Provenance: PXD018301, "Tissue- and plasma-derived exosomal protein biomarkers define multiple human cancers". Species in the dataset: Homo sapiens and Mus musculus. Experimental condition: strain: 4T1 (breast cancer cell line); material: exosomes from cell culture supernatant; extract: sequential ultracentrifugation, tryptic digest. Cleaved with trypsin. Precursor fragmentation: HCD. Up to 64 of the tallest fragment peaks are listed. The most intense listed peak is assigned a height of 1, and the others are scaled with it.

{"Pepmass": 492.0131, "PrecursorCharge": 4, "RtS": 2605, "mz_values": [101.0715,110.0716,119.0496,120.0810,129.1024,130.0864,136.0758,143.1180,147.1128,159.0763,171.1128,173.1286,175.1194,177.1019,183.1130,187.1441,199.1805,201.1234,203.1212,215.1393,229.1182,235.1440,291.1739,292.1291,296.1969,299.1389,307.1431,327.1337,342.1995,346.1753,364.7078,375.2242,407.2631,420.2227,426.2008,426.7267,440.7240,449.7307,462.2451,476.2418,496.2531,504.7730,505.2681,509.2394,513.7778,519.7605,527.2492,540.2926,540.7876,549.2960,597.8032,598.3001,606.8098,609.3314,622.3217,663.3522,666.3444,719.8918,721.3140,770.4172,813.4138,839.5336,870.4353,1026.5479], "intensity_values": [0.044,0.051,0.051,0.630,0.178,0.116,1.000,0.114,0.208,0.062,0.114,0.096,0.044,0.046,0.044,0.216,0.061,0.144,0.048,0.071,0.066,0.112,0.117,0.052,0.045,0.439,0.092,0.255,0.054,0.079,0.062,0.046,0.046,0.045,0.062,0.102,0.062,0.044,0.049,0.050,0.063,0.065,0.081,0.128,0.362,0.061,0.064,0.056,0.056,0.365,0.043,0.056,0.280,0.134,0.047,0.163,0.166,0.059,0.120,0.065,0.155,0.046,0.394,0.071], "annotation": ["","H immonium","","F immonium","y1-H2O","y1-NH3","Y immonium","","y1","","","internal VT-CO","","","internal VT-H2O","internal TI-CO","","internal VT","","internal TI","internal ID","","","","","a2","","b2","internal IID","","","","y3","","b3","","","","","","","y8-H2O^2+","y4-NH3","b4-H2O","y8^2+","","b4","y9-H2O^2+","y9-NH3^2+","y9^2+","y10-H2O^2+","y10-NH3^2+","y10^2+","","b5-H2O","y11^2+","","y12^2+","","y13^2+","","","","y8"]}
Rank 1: YYVTIIDAPGH(cam)RDFIK
Match probability: 55%
Competing matches: YYVTIIDAPGHRD(cam)FIK (15%); other (30%)
Precursor neutral mass: 1964.023 Da